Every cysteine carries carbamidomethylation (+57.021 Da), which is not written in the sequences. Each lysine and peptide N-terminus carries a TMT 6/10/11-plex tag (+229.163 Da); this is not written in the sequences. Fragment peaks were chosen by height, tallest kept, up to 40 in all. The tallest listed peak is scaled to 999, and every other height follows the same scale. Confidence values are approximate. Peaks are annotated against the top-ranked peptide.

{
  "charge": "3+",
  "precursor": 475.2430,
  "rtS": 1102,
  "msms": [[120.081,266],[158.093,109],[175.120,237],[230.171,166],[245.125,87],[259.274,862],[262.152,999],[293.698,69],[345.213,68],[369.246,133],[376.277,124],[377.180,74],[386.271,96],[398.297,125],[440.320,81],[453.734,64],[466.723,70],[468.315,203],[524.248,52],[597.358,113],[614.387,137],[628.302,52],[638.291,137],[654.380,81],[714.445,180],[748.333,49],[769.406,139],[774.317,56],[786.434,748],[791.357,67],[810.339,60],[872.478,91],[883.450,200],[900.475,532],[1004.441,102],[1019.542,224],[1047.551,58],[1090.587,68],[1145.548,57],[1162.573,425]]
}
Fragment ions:
  175.120 y(1)+ +R
  262.152 y(2)+ +S
  377.180 y(3)+ +D
  524.248 y(4)+ +F
  638.291 y(5)+ +N
  810.339 y(7)+ +GN[Deamidated]
  386.271 b(1)+ +R
  614.387 b(3)+ +VE
  786.434 b(5)+ +GN[Deamidated]
  900.475 b(6)+ +N
  1047.551 b(7)+ +F
  1162.573 b(8)+ +D
  158.093 y(1)-NH3+
  245.125 y(2)-NH3+
  468.315 b(2)-NH3+
  597.358 b(3)-NH3+
  654.380 b(4)-NH3+
  769.406 b(5)-NH3+
  883.450 b(6)-NH3+
  1145.548 b(8)-NH3+
  872.478 a(6)+
  120.081 imm(F)
  230.171 whole tag
Ranked matches:
#1 RVEGN[Deamidated]NFDSR - confident
Monoisotopic mass: 1422.7054 Da | Error: +1.2 ppm | Intensity explained: 68% | Observed mass: 1422.707 Da | Order not fixed by the main ion series: V2-E3, G4-N5

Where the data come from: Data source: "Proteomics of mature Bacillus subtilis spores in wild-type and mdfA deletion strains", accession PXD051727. The sample comes from Bacillus subtilis PY79. Sample conditions: strain: PY79; material: mature spores; extract: high pH reversed-phase peptide fraction; fraction: 1. Enzyme used for proteolysis: trypsin. Measurements were performed with Orbitrap Fusion as the instrument.